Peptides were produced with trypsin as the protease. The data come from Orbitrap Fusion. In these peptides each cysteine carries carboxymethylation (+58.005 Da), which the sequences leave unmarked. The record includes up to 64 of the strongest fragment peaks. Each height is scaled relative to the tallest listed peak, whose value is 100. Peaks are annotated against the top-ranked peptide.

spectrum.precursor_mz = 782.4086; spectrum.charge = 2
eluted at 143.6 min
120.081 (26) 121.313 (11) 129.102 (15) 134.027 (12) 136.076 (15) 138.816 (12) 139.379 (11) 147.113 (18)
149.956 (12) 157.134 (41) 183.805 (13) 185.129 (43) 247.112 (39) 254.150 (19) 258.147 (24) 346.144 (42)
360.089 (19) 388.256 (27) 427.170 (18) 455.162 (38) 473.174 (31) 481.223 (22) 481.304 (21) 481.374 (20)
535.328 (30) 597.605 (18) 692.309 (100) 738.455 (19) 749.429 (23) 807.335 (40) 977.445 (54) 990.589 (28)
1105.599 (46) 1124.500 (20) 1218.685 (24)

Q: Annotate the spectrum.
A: y1 (147.113) | y3 (388.256) | y4 (535.328) | y6 (749.429) | y9 (1105.599) | y10 (1218.685) | b2 (185.129) | b3 (346.144) | y1-18 (129.102) | y2-17 (258.147) | a2 (157.134) | Imm-F (120.081)

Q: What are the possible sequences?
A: ALCIDQLDVFLQK - high, 99%

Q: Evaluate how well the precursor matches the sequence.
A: The computed m/z is 782.4080; the error is therefore +0.8 ppm.

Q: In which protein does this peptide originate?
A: RNA-binding protein 26 (RBM26, Q5T8P6), residues 51 to 63.